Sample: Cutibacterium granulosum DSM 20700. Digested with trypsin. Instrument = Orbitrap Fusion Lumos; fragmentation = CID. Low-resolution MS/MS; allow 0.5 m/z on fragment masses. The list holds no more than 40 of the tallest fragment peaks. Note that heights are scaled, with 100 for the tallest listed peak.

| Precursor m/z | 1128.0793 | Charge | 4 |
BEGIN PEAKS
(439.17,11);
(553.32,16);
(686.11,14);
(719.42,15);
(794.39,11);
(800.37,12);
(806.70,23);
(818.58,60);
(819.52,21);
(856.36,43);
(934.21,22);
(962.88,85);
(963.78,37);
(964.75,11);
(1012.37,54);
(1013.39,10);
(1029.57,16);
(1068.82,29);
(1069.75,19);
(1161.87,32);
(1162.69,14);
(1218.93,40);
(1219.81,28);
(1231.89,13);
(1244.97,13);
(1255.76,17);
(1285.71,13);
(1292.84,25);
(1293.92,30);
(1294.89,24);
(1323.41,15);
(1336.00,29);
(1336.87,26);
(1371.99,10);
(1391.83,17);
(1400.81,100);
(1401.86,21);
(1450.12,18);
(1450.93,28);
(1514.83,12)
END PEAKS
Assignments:
b12++	686.11
b6	719.42
b7-H2O	800.37
b14++	806.70
b7	818.58
b7 iso1	819.52
b15++	856.36
y16++ or y24+++	934.21
y17++	962.88
y18++	1012.37
b9	1029.57
y19++	1068.82
y20++	1161.87
y21++	1218.93
b11	1255.76
b22++	1293.92
y23++	1336.00
y25++	1450.12
Proposed peptide: IHEPLEVPNLLDLQVESFNWLVGNEIWQSHVEEALAQGR - 90%
PTMs: none | Calculated mass: 4508.2765 Da | Precursor error: +2.6 ppm | Intensity explained: 54% | Cleavages seen: 13 of 38 | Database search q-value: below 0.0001 | From protein: DNA-directed RNA polymerase subunit beta (rpoB, U1GE03) | Protein positions: 26-64 | Taxon: Cutibacterium granulosum | Order not fixed by the main ion series: I1-E6, P8-N9, L13-Q14, S17-F18, G23-R39